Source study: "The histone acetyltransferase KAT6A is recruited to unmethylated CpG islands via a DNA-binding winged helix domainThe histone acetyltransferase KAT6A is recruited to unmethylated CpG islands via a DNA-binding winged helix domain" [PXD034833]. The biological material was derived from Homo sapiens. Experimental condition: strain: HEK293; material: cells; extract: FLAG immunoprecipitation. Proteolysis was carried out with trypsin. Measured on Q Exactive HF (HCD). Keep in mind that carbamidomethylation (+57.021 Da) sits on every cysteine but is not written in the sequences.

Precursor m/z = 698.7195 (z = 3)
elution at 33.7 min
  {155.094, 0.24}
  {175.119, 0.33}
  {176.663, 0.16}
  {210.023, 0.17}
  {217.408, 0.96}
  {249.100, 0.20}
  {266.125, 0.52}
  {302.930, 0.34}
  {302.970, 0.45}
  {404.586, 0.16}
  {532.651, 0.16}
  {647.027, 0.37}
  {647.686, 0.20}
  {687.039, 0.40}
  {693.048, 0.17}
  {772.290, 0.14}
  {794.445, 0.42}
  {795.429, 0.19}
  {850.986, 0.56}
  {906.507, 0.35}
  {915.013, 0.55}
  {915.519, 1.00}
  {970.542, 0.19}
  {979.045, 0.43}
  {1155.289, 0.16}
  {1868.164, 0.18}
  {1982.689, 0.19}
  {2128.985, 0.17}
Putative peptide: HQQLSGLHKQNLEIHRR
Confidence in the match: probable, 90%
Not ruled out: none in contention
Modifications: none; Chemical formula: C89H148N34O25; Theoretical neutral mass: 2093.1355 Da; Explained intensity: 48%; Protein: RNA-binding protein 10 (RBM10, P98175); Position in protein: 777-793
Peak identities:
* 175.119 = y1
* 794.445 = y13²⁺
* 850.986 = y14²⁺
* 915.013 = y15²⁺
* 979.045 = y16²⁺
* 266.125 = b2
* 906.507 = y15-NH3²⁺
* 249.100 = b2-NH3
* 693.048 = precursor-NH3³⁺
* 915.519 = y15²⁺ iso1